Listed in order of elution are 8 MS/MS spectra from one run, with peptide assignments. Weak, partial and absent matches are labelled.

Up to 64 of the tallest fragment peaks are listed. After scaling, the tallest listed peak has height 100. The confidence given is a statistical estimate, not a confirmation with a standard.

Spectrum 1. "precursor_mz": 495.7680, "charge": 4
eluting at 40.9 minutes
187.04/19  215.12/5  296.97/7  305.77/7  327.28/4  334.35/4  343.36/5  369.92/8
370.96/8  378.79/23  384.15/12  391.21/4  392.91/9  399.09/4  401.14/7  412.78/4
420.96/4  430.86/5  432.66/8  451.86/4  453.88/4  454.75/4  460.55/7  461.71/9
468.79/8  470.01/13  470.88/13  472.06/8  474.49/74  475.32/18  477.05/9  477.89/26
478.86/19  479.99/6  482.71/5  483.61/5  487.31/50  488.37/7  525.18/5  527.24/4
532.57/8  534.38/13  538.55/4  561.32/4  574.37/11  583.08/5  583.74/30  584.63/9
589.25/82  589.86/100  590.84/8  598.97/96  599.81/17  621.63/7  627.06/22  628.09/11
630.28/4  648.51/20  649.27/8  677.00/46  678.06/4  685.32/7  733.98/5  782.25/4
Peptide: TLREQGVEEH[+57.0215]ETLLLR (35%); or TLREQGVEEHE[+57.0215]TLLLR (30%); or TLREQGVEE[+57.0215]HETLLLR (5%)
Same sequence; the site is what is uncertain.
Observed mass: 1979.043 Da
Peak assignments for the leading candidate:
187.04/19(a2)  215.12/5(b2)  296.97/7(n/a)  305.77/7(n/a)  327.28/4(n/a)  334.35/4(n/a)  343.36/5(n/a)  369.92/8(n/a)
370.96/8(n/a)  378.79/23(n/a)  384.15/12(n/a)  391.21/4(n/a)  392.91/9(b7 2+)  399.09/4(n/a)  401.14/7(y3)  412.78/4(n/a)
420.96/4(n/a)  430.86/5(n/a)  432.66/8(y10 3+)  451.86/4(n/a)  453.88/4(n/a)  454.75/4(n/a)  460.55/7(n/a)  461.71/9(n/a)
468.79/8(n/a)  470.01/13(y7 2+)  470.88/13(n/a)  472.06/8(n/a)  474.49/74(n/a)  475.32/18(n/a)  477.05/9(n/a)  477.89/26(n/a)
478.86/19(n/a)  479.99/6(n/a)  482.71/5(n/a)  483.61/5(n/a)  487.31/50(n/a)  488.37/7(n/a)  525.18/5(n/a)  527.24/4(n/a)
532.57/8(n/a)  534.38/13(y8 2+)  538.55/4(n/a)  561.32/4(n/a)  574.37/11(n/a)  583.08/5(n/a)  583.74/30(n/a)  584.63/9(n/a)
589.25/82(n/a)  589.86/100(n/a)  590.84/8(n/a)  598.97/96(y9 2+)  599.81/17(n/a)  621.63/7(n/a)  627.06/22(y15 3+)  628.09/11(n/a)
630.28/4(n/a)  648.51/20(y10 2+)  649.27/8(n/a)  677.00/46(y11 2+)  678.06/4(n/a)  685.32/7(b6)  733.98/5(b12 2+)  782.25/4(n/a)

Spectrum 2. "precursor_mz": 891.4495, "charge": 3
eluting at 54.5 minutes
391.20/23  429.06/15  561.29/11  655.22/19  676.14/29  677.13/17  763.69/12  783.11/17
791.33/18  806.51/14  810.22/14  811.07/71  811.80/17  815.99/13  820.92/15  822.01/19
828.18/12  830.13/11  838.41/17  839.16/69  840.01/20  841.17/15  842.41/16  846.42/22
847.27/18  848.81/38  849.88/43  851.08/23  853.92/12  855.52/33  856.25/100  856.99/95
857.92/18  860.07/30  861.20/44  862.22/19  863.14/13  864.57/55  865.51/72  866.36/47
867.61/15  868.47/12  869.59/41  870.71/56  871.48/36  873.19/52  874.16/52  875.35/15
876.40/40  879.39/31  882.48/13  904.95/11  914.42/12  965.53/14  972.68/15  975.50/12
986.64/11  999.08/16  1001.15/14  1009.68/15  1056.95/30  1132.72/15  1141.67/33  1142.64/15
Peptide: [+57.0215]-VDKGVVPLAGTDGETTTQGLDGLSER (35%)
Observed mass: 2671.327 Da
Peak assignments:
391.20/23(y3)  429.06/15(n/a)  561.29/11(y5)  655.22/19(b6)  676.14/29(y6)  677.13/17(y6 M+1)  763.69/12(n/a)  783.11/17(n/a)
791.33/18(n/a)  806.51/14(n/a)  810.22/14(n/a)  811.07/71(n/a)  811.80/17(n/a)  815.99/13(n/a)  820.92/15(n/a)  822.01/19(n/a)
828.18/12(n/a)  830.13/11(n/a)  838.41/17(n/a)  839.16/69(n/a)  840.01/20(n/a)  841.17/15(n/a)  842.41/16(n/a)  846.42/22(y8)
847.27/18(n/a)  848.81/38(n/a)  849.88/43(b17 2+)  851.08/23(n/a)  853.92/12(n/a)  855.52/33(n/a)  856.25/100(n/a)  856.99/95(n/a)
857.92/18(n/a)  860.07/30(n/a)  861.20/44(n/a)  862.22/19(n/a)  863.14/13(n/a)  864.57/55(n/a)  865.51/72(b8)  866.36/47(b8 M+1)
867.61/15(n/a)  868.47/12(n/a)  869.59/41(n/a)  870.71/56(n/a)  871.48/36(n/a)  873.19/52(n/a)  874.16/52(n/a)  875.35/15(n/a)
876.40/40(n/a)  879.39/31(n/a)  882.48/13(n/a)  904.95/11(n/a)  914.42/12(b18 2+)  965.53/14(n/a)  972.68/15(n/a)  975.50/12(b10-H2O)
986.64/11(n/a)  999.08/16(b20 2+)  1001.15/14(n/a)  1009.68/15(y20 2+)  1056.95/30(n/a)  1132.72/15(b23-H2O 2+)  1141.67/33(b23 2+)  1142.64/15(n/a)

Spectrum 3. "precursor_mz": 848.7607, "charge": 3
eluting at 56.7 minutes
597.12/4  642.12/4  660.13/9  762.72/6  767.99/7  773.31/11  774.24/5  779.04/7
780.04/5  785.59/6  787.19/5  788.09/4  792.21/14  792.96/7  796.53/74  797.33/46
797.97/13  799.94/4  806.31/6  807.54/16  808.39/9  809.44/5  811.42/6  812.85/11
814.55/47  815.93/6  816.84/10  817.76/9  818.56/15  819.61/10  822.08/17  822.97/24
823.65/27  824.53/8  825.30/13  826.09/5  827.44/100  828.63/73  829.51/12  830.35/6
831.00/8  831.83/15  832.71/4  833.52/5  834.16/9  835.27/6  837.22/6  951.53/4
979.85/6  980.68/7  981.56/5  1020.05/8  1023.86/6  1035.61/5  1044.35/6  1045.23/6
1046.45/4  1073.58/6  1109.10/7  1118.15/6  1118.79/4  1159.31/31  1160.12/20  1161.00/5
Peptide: [+57.0215]-AVTEQGHELSNEERNLLSVAYK (35%)
Observed mass: 2543.260 Da
Peak assignments:
597.12/4(n/a)  642.12/4(n/a)  660.13/9(b17 3+)  762.72/6(n/a)  767.99/7(n/a)  773.31/11(y20 3+)  774.24/5(n/a)  779.04/7(n/a)
780.04/5(n/a)  785.59/6(n/a)  787.19/5(n/a)  788.09/4(n/a)  792.21/14(n/a)  792.96/7(n/a)  796.53/74(n/a)  797.33/46(n/a)
797.97/13(n/a)  799.94/4(n/a)  806.31/6(n/a)  807.54/16(n/a)  808.39/9(n/a)  809.44/5(n/a)  811.42/6(n/a)  812.85/11(n/a)
814.55/47(n/a)  815.93/6(n/a)  816.84/10(n/a)  817.76/9(n/a)  818.56/15(y14 2+)  819.61/10(n/a)  822.08/17(n/a)  822.97/24(n/a)
823.65/27(n/a)  824.53/8(n/a)  825.30/13(n/a)  826.09/5(n/a)  827.44/100(n/a)  828.63/73(n/a)  829.51/12(n/a)  830.35/6(n/a)
831.00/8(n/a)  831.83/15(n/a)  832.71/4(n/a)  833.52/5(n/a)  834.16/9(n/a)  835.27/6(n/a)  837.22/6(n/a)  951.53/4(y16 2+)
979.85/6(n/a)  980.68/7(n/a)  981.56/5(n/a)  1020.05/8(n/a)  1023.86/6(n/a)  1035.61/5(n/a)  1044.35/6(n/a)  1045.23/6(n/a)
1046.45/4(n/a)  1073.58/6(n/a)  1109.10/7(n/a)  1118.15/6(n/a)  1118.79/4(n/a)  1159.31/31(y20 2+)  1160.12/20(n/a)  1161.00/5(n/a)

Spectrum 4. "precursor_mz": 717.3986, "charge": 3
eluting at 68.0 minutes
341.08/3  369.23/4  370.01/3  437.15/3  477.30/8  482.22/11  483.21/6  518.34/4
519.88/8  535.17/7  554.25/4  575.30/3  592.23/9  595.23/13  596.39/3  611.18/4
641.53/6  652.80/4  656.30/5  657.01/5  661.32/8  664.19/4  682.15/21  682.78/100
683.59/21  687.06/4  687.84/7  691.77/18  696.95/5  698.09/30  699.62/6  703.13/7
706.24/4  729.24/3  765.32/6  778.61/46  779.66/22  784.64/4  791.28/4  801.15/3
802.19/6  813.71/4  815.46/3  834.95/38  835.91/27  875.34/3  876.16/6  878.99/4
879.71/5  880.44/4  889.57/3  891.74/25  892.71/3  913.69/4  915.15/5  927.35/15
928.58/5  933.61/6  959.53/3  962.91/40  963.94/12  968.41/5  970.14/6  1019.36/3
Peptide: LLAALLEDEGGN[+0.9840]GRPLLQAAK (85%)
Modifications: deamidation on N12
Cleavages seen: 6 of 20
Observed mass: 2149.174 Da
Peak assignments:
341.08/3(n/a)  369.23/4(b4)  370.01/3(n/a)  437.15/3(n/a)  477.30/8(n/a)  482.22/11(b5)  483.21/6(n/a)  518.34/4(n/a)
519.88/8(n/a)  535.17/7(n/a)  554.25/4(n/a)  575.30/3(n/a)  592.23/9(y12 2+)  595.23/13(b6)  596.39/3(b6 M+1)  611.18/4(n/a)
641.53/6(n/a)  652.80/4(n/a)  656.30/5(n/a)  657.01/5(n/a)  661.32/8(n/a)  664.19/4(n/a)  682.15/21(n/a)  682.78/100(n/a)
683.59/21(n/a)  687.06/4(n/a)  687.84/7(n/a)  691.77/18(n/a)  696.95/5(n/a)  698.09/30(n/a)  699.62/6(n/a)  703.13/7(n/a)
706.24/4(n/a)  729.24/3(n/a)  765.32/6(n/a)  778.61/46(y15 2+)  779.66/22(n/a)  784.64/4(n/a)  791.28/4(n/a)  801.15/3(n/a)
802.19/6(n/a)  813.71/4(n/a)  815.46/3(n/a)  834.95/38(y16 2+)  835.91/27(n/a)  875.34/3(n/a)  876.16/6(n/a)  878.99/4(n/a)
879.71/5(n/a)  880.44/4(n/a)  889.57/3(n/a)  891.74/25(y17 2+)  892.71/3(n/a)  913.69/4(n/a)  915.15/5(n/a)  927.35/15(y18 2+)
928.58/5(n/a)  933.61/6(n/a)  959.53/3(n/a)  962.91/40(y19 2+)  963.94/12(n/a)  968.41/5(b9)  970.14/6(n/a)  1019.36/3(n/a)

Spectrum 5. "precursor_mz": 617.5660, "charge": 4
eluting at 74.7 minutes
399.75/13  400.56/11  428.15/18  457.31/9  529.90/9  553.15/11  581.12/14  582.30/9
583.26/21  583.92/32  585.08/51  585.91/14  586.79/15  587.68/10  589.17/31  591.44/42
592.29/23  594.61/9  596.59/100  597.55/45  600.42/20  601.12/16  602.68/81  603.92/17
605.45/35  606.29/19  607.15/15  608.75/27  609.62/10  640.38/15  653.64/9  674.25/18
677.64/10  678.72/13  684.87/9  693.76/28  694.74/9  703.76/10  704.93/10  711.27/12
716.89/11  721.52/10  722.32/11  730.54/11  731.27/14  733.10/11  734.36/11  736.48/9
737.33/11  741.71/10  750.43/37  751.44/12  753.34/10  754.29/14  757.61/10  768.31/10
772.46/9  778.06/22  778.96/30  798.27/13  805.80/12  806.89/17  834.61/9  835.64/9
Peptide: EERTFHIFYYLLSGAGEH[+57.0215]LK (50%); or EERTFHIFYYLLSGAGE[+57.0215]HLK (20%)
Same sequence; the site is what is uncertain.
Observed mass: 2466.235 Da
Peak assignments for the leading candidate:
399.75/13(n/a)  400.56/11(n/a)  428.15/18(n/a)  457.31/9(n/a)  529.90/9(n/a)  553.15/11(n/a)  581.12/14(n/a)  582.30/9(n/a)
583.26/21(y4)  583.92/32(n/a)  585.08/51(n/a)  585.91/14(n/a)  586.79/15(n/a)  587.68/10(n/a)  589.17/31(n/a)  591.44/42(n/a)
592.29/23(n/a)  594.61/9(n/a)  596.59/100(n/a)  597.55/45(n/a)  600.42/20(n/a)  601.12/16(n/a)  602.68/81(y15 3+)  603.92/17(n/a)
605.45/35(n/a)  606.29/19(n/a)  607.15/15(n/a)  608.75/27(n/a)  609.62/10(n/a)  640.38/15(y5)  653.64/9(n/a)  674.25/18(n/a)
677.64/10(n/a)  678.72/13(n/a)  684.87/9(n/a)  693.76/28(n/a)  694.74/9(n/a)  703.76/10(n/a)  704.93/10(n/a)  711.27/12(y6)
716.89/11(n/a)  721.52/10(n/a)  722.32/11(n/a)  730.54/11(n/a)  731.27/14(n/a)  733.10/11(n/a)  734.36/11(n/a)  736.48/9(n/a)
737.33/11(n/a)  741.71/10(n/a)  750.43/37(b11 2+)  751.44/12(n/a)  753.34/10(n/a)  754.29/14(n/a)  757.61/10(n/a)  768.31/10(y7)
772.46/9(n/a)  778.06/22(y13 2+)  778.96/30(n/a)  798.27/13(n/a)  805.80/12(n/a)  806.89/17(b12 2+)  834.61/9(y14 2+)  835.64/9(n/a)

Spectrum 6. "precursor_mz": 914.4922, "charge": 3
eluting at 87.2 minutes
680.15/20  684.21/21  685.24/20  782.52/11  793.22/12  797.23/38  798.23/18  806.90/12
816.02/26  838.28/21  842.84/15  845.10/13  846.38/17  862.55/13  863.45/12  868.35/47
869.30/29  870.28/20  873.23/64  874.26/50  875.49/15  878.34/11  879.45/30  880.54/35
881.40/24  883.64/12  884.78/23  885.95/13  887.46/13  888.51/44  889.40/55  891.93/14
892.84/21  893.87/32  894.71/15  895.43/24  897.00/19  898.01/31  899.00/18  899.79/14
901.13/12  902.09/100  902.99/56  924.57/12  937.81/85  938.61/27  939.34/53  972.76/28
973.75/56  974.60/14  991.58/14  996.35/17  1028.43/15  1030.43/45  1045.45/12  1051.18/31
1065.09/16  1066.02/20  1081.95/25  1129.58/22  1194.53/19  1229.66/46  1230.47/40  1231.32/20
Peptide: [+57.0215]-IIAEEAIAAGAPVEALKDSLGEELFK (40%)
Observed mass: 2740.455 Da
Peak assignments:
680.15/20(n/a)  684.21/21(b6)  685.24/20(n/a)  782.52/11(n/a)  793.22/12(n/a)  797.23/38(b7)  798.23/18(b7 M+1)  806.90/12(n/a)
816.02/26(n/a)  838.28/21(n/a)  842.84/15(n/a)  845.10/13(n/a)  846.38/17(n/a)  862.55/13(n/a)  863.45/12(n/a)  868.35/47(b8)
869.30/29(b8 M+1)  870.28/20(n/a)  873.23/64(y16 2+)  874.26/50(n/a)  875.49/15(n/a)  878.34/11(n/a)  879.45/30(n/a)  880.54/35(n/a)
881.40/24(n/a)  883.64/12(n/a)  884.78/23(n/a)  885.95/13(n/a)  887.46/13(n/a)  888.51/44(n/a)  889.40/55(n/a)  891.93/14(n/a)
892.84/21(n/a)  893.87/32(n/a)  894.71/15(n/a)  895.43/24(n/a)  897.00/19(n/a)  898.01/31(n/a)  899.00/18(n/a)  899.79/14(n/a)
901.13/12(n/a)  902.09/100(y17 2+)  902.99/56(n/a)  924.57/12(n/a)  937.81/85(y18 2+)  938.61/27(n/a)  939.34/53(b9)  972.76/28(n/a)
973.75/56(n/a)  974.60/14(n/a)  991.58/14(n/a)  996.35/17(b10)  1028.43/15(n/a)  1030.43/45(n/a)  1045.45/12(n/a)  1051.18/31(n/a)
1065.09/16(y21 2+)  1066.02/20(n/a)  1081.95/25(n/a)  1129.58/22(y22 2+)  1194.53/19(n/a)  1229.66/46(y24 2+)  1230.47/40(n/a)  1231.32/20(n/a)

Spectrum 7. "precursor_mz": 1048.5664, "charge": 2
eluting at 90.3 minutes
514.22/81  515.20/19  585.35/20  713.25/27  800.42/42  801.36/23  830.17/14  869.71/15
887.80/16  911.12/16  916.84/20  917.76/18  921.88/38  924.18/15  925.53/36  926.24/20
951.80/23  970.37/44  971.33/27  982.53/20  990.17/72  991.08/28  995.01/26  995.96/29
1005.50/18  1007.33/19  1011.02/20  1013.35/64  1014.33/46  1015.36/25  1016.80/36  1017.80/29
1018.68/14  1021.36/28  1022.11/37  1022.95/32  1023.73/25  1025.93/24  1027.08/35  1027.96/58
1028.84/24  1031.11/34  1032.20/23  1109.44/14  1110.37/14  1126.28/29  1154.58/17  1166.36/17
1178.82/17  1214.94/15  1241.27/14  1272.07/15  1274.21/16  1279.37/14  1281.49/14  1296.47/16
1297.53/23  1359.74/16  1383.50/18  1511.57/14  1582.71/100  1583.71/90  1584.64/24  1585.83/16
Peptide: [+57.0215]-SGLGDDLVQALGLSKAPGLEV (35%)
Observed mass: 2095.118 Da
Peak assignments:
514.22/81(y5)  515.20/19(y5 M+1)  585.35/20(y6)  713.25/27(y7)  800.42/42(y8)  801.36/23(y8 M+1)  830.17/14(n/a)  869.71/15(n/a)
887.80/16(n/a)  911.12/16(n/a)  916.84/20(n/a)  917.76/18(n/a)  921.88/38(n/a)  924.18/15(b9-H2O)  925.53/36(b19 2+)  926.24/20(n/a)
951.80/23(n/a)  970.37/44(y10)  971.33/27(y10 M+1)  982.53/20(n/a)  990.17/72(b20 2+)  991.08/28(n/a)  995.01/26(n/a)  995.96/29(n/a)
1005.50/18(n/a)  1007.33/19(n/a)  1011.02/20(n/a)  1013.35/64(b10)  1014.33/46(b10 M+1)  1015.36/25(n/a)  1016.80/36(n/a)  1017.80/29(n/a)
1018.68/14(n/a)  1021.36/28(n/a)  1022.11/37(n/a)  1022.95/32(n/a)  1023.73/25(n/a)  1025.93/24(n/a)  1027.08/35(n/a)  1027.96/58(n/a)
1028.84/24(n/a)  1031.11/34(n/a)  1032.20/23(n/a)  1109.44/14(b11-NH3)  1110.37/14(n/a)  1126.28/29(b11)  1154.58/17(y12)  1166.36/17(b12-NH3)
1178.82/17(n/a)  1214.94/15(n/a)  1241.27/14(n/a)  1272.07/15(n/a)  1274.21/16(n/a)  1279.37/14(n/a)  1281.49/14(n/a)  1296.47/16(b13)
1297.53/23(n/a)  1359.74/16(n/a)  1383.50/18(b14)  1511.57/14(b15)  1582.71/100(b16)  1583.71/90(b16 M+1)  1584.64/24(n/a)  1585.83/16(n/a)

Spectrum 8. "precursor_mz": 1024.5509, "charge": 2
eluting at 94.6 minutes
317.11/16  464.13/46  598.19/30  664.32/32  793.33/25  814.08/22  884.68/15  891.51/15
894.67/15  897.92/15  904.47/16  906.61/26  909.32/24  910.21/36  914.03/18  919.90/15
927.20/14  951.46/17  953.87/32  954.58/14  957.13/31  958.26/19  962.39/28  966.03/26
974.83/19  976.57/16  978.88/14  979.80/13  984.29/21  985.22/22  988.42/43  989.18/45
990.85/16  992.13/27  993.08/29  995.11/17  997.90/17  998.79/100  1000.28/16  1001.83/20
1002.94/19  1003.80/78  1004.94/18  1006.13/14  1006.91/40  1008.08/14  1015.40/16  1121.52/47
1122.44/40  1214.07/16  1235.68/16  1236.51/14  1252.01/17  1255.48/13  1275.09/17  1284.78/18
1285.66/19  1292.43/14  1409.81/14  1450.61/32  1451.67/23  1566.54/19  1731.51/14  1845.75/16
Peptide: [+57.0215]-AIENIDTLTNLESLFLGK (60%); or AIE[+57.0215]NIDTLTNLESLFLGK (5%)
Same sequence; the site is what is uncertain.
Observed mass: 2047.087 Da
Peak assignments for the leading candidate:
317.11/16(y3)  464.13/46(y4)  598.19/30(b5)  664.32/32(y6)  793.33/25(y7)  814.08/22(n/a)  884.68/15(n/a)  891.51/15(n/a)
894.67/15(n/a)  897.92/15(n/a)  904.47/16(n/a)  906.61/26(n/a)  909.32/24(b8-H2O)  910.21/36(n/a)  914.03/18(n/a)  919.90/15(n/a)
927.20/14(n/a)  951.46/17(n/a)  953.87/32(n/a)  954.58/14(n/a)  957.13/31(n/a)  958.26/19(n/a)  962.39/28(n/a)  966.03/26(n/a)
974.83/19(n/a)  976.57/16(n/a)  978.88/14(n/a)  979.80/13(n/a)  984.29/21(n/a)  985.22/22(n/a)  988.42/43(n/a)  989.18/45(n/a)
990.85/16(n/a)  992.13/27(n/a)  993.08/29(n/a)  995.11/17(n/a)  997.90/17(n/a)  998.79/100(n/a)  1000.28/16(n/a)  1001.83/20(n/a)
1002.94/19(n/a)  1003.80/78(n/a)  1004.94/18(n/a)  1006.13/14(n/a)  1006.91/40(n/a)  1008.08/14(n/a)  1015.40/16(p-H2O 2+)  1121.52/47(y10)
1122.44/40(y10 M+1)  1214.07/16(n/a)  1235.68/16(n/a)  1236.51/14(n/a)  1252.01/17(n/a)  1255.48/13(b11)  1275.09/17(n/a)  1284.78/18(n/a)
1285.66/19(n/a)  1292.43/14(n/a)  1409.81/14(n/a)  1450.61/32(y13)  1451.67/23(y13 M+1)  1566.54/19(n/a)  1731.51/14(n/a)  1845.75/16(n/a)

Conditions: Proteins were proteolysed with trypsin. Fragmentation type: CID. Fragment masses are of low resolution, good to about 0.5 m/z.